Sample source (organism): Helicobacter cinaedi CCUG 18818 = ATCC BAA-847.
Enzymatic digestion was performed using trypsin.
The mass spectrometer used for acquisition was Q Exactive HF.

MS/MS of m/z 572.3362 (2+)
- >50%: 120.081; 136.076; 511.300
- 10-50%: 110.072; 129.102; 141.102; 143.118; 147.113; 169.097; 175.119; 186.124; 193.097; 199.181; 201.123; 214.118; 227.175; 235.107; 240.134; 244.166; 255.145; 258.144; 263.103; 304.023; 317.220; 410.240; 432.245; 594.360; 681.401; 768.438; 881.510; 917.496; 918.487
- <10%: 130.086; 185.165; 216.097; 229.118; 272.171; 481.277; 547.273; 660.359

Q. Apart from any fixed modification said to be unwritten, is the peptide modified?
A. No modifications to list.

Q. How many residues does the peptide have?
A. 11 residues in total.

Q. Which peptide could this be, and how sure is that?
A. ILSGLIDDGLK
Certainty: 99%

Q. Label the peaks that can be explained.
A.
- y1 +K, 147.113
- y3 +GL, 317.220
- y4 +D, 432.245
- y5 +D, 547.273
- y6 +I, 660.359
- y9 +SGL, 917.496
- b2 +IL, 227.175
- y1-H2O, 129.102
- y1-NH3, 130.086
- a2, 199.181

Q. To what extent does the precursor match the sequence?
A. The calculated m/z is 572.3346, so the error is +2.8 ppm.

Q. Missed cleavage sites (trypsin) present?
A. None were missed.